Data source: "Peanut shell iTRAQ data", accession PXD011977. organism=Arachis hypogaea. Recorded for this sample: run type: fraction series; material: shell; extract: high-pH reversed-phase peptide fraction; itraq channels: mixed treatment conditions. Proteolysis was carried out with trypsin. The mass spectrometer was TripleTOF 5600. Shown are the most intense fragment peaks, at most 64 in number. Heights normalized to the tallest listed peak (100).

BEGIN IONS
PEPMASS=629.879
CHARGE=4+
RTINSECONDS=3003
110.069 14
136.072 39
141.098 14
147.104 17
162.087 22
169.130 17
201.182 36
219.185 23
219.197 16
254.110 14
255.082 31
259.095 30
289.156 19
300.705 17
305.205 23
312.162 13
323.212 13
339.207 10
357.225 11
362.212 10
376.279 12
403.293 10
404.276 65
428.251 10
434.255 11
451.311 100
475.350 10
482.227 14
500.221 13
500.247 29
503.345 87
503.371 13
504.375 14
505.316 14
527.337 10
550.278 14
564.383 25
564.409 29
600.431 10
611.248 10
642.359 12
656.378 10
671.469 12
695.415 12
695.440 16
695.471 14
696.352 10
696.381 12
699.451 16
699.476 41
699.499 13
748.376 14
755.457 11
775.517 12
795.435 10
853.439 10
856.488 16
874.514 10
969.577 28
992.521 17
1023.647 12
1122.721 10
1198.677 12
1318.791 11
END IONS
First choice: (itraq8)-VVPVPSSIDPVVGASIMLK(itraq8)
Confidence in the match: probable, 90%
PTMs: an iTRAQ 8-plex tag on the N-terminus and an iTRAQ 8-plex tag on K19
Molecular formula: C101[13C]14H198N26[15N]2O31S
Bond coverage: 7 of 18
Measured neutral mass: 2515.487 Da
Ion assignments: {"451.31": "y1", "503.35": "b2", "404.28": "b1", "699.48": "b4", "564.41": "y2", "695.44": "y3", "671.47": "a4", "376.28": "a1", "1198.68": "b9", "1318.79": "y10", "475.35": "a2"}